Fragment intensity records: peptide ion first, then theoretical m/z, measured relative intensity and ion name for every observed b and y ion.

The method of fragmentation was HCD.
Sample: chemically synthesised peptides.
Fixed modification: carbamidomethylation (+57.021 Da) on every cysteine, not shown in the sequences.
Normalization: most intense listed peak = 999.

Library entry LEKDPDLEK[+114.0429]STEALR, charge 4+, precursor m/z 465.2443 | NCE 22
175.119[100] <y1>
180.124[30] <y3^2>
243.134[260] <b2>
243.632[40] <b4^2>
244.645[10] <y4^2>
288.203[180] <y2>
292.158[20] <b5^2>
295.169[90] <y5^2>
338.685[20] <y6^2>
349.671[480] <b6^2>
359.240[749] <y3>
371.229[20] <b3>
387.547[50] <y9^3>
394.872[70] <b9^3>
406.213[150] <b7^2>
423.882[120] <b10^3>
457.565[120] <b11^3>
458.240[180] <y11^3>
459.754[370] <y7^2>
470.735[170] <b8^2>
486.256[270] <b4>
488.283[709] <y4>
500.579[120] <b12^3>
524.275[410] <y8^2>
539.281[659] <y13^3>
580.817[480] <y9^2>
582.295[999] <y14^3>
583.309[150] <b5>
589.330[290] <y5>
591.804[70] <b9^2>
635.320[80] <b10^2>
638.331[40] <y10^2>
676.362[230] <y6>
685.844[30] <b11^2>
686.857[120] <y11^2>
698.336[370] <b6>
744.370[70] <y12^2>
750.365[40] <b12^2>
785.883[30] <b13^2>
811.420[60] <b7>
918.500[20] <y7>
940.462[30] <b8>

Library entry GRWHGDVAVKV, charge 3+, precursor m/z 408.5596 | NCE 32
118.086[110] <y1>
214.130[40] <b2>
246.181[130] <y2>
269.138[110] <b4^2>
297.648[60] <b5^2>
345.250[20] <y3>
355.162[999] <b6^2>
400.209[20] <b3>
404.696[509] <b7^2>
416.287[40] <y4>
440.215[430] <b8^2>
489.749[30] <b9^2>
515.355[10] <y5>
537.268[60] <b4>
594.290[20] <b5>
687.404[10] <y7>
709.316[260] <b6>
808.385[90] <b7>
879.422[250] <b8>
978.490[50] <b9>

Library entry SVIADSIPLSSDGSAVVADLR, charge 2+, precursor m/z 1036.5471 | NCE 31
175.119[40] <y1>
187.108[90] <b2>
288.203[420] <y2>
300.192[160] <b3>
371.229[80] <b4>
403.230[30] <y3>
474.267[50] <y4>
486.256[50] <b5>
573.288[80] <b6>
672.404[20] <y6>
686.372[10] <b7>
693.865[60] <y14^2>
743.441[20] <y7>
750.407[10] <y15^2>
887.495[190] <y9>
1002.521[40] <y10>
1089.553[70] <y11>
1176.585[100] <y12>
1289.670[30] <y13>
1386.722[999] <y14>
1499.806[20] <y15>
1586.838[30] <y16>
1701.865[20] <y17>

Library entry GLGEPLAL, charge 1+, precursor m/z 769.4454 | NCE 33
171.113[60] <b2>
203.139[70] <y2>
228.134[120] <b3>
316.223[50] <y3>
357.177[90] <b4>
413.276[999] <y4>
454.230[70] <b5>
567.314[130] <b6>
638.351[170] <b7>

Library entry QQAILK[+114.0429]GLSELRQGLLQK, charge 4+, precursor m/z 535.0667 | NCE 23
147.113[10] <y1>
257.124[30] <b2>
328.162[20] <b3>
391.231[10] <y10^3>
398.737[90] <b6^2>
421.764[10] <y7^2>
427.248[10] <b7^2>
428.926[20] <y11^3>
441.246[70] <b4>
478.306[80] <y8^2>
483.790[30] <b8^2>
527.306[20] <b9^2>
528.646[509] <y13^3>
542.827[70] <y9^2>
554.330[100] <b5>
566.340[330] <y14^3>
586.343[549] <y10^2>
604.035[70] <y15^3>
627.714[160] <y16^3>
642.885[190] <y11^2>
664.385[10] <b17^3>
670.400[10] <y17^3>
671.396[999] <y12^2>
792.465[50] <y13^2>
849.007[20] <y14^2>

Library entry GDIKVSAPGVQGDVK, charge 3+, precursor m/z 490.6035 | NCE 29
147.113[250] <y1>
173.056[30] <b2>
246.181[779] <y2>
273.648[50] <y5^2>
286.140[30] <b3>
323.182[50] <y6^2>
361.208[40] <y3>
384.716[40] <b8^2>
400.219[999] <y8^2>
413.227[50] <b9^2>
414.235[70] <b4>
418.230[380] <y4>
513.303[150] <b5>
546.288[709] <y5>
592.835[30] <y12^2>
600.335[160] <b6>
645.357[220] <y6>
649.377[20] <y13^2>
671.372[849] <b7>
702.378[769] <y7>
799.431[320] <y8>
825.446[609] <b9>
924.515[90] <b10>

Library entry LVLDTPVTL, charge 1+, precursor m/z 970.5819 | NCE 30
213.160[420] <b2>
233.150[310] <y2>
326.244[120] <b3>
332.218[70] <y3>
429.271[999] <y4>
441.271[140] <b4>
530.318[140] <y5>
542.318[260] <b5>
639.371[50] <b6>
738.440[70] <b7>

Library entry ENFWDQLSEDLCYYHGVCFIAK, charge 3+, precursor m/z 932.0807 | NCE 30
147.113[180] <y1>
218.150[300] <y2>
244.093[999] <b2>
331.234[100] <y3>
391.161[330] <b3>
478.302[70] <y4>
577.241[80] <b4>
638.333[150] <y5>
709.323[110] <y11^2>
765.865[120] <y12^2>
794.423[300] <y7>
823.379[140] <y13^2>
887.900[40] <y14^2>
931.416[500] <y15^2>
987.958[170] <y16^2>
1051.987[90] <y17^2>
1094.545[180] <y9>
1109.501[230] <y18^2>
1202.541[40] <y19^2>
1257.609[200] <y10>
1417.639[100] <y11>
1645.750[40] <y13>

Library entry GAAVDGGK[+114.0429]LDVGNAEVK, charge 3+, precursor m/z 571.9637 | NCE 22
129.066[110] <b2>
147.113[30] <y1>
200.103[250] <b3>
246.181[40] <y2>
299.171[140] <b4>
358.701[30] <y7^2>
375.224[10] <y3>
414.198[50] <b5>
416.214[10] <y8^2>
442.235[20] <b9^2>
446.261[20] <y4>
471.220[10] <b6>
472.756[20] <y9^2>
499.749[50] <b10^2>
549.283[30] <b11^2>
560.304[40] <y5>
593.825[40] <y10^2>
617.325[320] <y6>
622.336[50] <y11^2>
650.846[240] <y12^2>
708.360[999] <y13^2>
716.394[120] <y7>
734.855[10] <b15^2>
757.894[450] <y14^2>
770.379[50] <b8>
784.389[30] <b16^2>
793.413[400] <y15^2>
831.421[160] <y8>
883.463[30] <b9>
944.505[70] <y9>
998.490[50] <b10>

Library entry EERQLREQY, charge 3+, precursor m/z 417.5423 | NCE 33
182.081[609] <y1>
406.722[370] <b6^2>
415.194[110] <b3>
471.244[999] <b7^2>
496.767[100] <y7^2>
535.273[719] <b8^2>
543.252[120] <b4>
595.283[90] <y4>
656.336[80] <b5>
708.367[40] <y5>

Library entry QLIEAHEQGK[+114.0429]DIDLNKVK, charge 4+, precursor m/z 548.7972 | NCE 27
147.113[140] <y1>
242.150[70] <b2>
246.181[50] <y2>
301.205[60] <y5^2>
355.234[10] <b3>
358.719[30] <y6^2>
374.276[40] <y3>
411.211[20] <b7^2>
415.261[240] <y7^2>
457.925[20] <y11^3>
472.774[30] <y8^2>
488.319[150] <y4>
546.625[190] <y13^3>
570.304[649] <y14^3>
593.843[30] <y9^2>
601.403[210] <y5>
613.318[999] <y15^3>
622.354[110] <y10^2>
651.013[979] <y16^3>
682.334[10] <b11^2>
682.692[30] <b17^3>
688.708[100] <y17^3>
716.430[320] <y6>
750.904[130] <y12^2>
819.434[60] <y13^2>
829.514[80] <y7>
854.952[70] <y14^2>
919.474[60] <y15^2>
944.541[80] <y8>

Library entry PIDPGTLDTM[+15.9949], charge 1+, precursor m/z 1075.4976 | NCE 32
166.053[80] <y1>
211.144[60] <b2>
267.101[160] <y2>
326.171[549] <b3>
382.128[90] <y3>
480.245[100] <b5>
495.212[80] <y4>
581.293[190] <b6>
694.377[270] <b7>
750.334[999] <y7>
809.404[230] <b8>
865.361[170] <y8>
910.452[120] <b9>